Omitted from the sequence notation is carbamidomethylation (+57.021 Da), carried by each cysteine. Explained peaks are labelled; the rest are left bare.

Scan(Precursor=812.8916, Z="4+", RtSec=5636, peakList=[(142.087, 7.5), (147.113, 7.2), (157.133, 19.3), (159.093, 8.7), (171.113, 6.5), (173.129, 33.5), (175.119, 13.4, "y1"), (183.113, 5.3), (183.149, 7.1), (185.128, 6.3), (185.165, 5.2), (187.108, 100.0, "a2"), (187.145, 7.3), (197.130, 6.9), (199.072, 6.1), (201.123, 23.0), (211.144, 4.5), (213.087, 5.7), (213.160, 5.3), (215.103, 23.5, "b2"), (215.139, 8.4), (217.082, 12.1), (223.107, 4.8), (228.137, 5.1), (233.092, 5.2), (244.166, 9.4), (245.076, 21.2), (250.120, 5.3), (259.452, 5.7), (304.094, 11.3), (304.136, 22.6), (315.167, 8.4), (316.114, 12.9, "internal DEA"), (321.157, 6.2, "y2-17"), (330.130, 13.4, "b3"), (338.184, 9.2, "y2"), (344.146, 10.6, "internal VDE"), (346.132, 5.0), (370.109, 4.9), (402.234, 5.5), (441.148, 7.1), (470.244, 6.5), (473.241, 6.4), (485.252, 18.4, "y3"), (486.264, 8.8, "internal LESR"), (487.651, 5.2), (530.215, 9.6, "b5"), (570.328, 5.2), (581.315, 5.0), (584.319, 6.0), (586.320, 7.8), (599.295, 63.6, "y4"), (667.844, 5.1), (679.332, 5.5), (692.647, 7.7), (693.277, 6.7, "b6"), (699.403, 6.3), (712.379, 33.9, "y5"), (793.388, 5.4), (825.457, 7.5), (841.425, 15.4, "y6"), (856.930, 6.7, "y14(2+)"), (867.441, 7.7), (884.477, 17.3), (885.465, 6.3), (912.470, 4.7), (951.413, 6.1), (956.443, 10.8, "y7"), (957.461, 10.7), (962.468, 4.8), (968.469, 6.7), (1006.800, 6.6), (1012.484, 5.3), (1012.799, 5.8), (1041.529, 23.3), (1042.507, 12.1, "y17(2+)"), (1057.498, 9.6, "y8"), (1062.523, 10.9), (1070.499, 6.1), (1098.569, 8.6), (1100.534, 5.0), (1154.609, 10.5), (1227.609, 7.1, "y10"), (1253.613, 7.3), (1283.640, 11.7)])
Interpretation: DVDEAYMNKVELESRLEGLTDEINFYR
Reliability: high, 99%
Not ruled out: nothing close
Calculated mass: 3247.5343 Da | Error: +0.9 ppm | Explained intensity: 41% | Bonds covered: 15 of 26 | Observed mass: 3247.537 Da

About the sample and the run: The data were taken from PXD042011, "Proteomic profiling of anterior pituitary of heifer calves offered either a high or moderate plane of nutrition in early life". The sample material stems from Bos taurus. Sample conditions: material: anterior pituitary; time: 21 weeks of age. Peptides were generated by digestion with trypsin. Acquired on Q Exactive HF with HCD.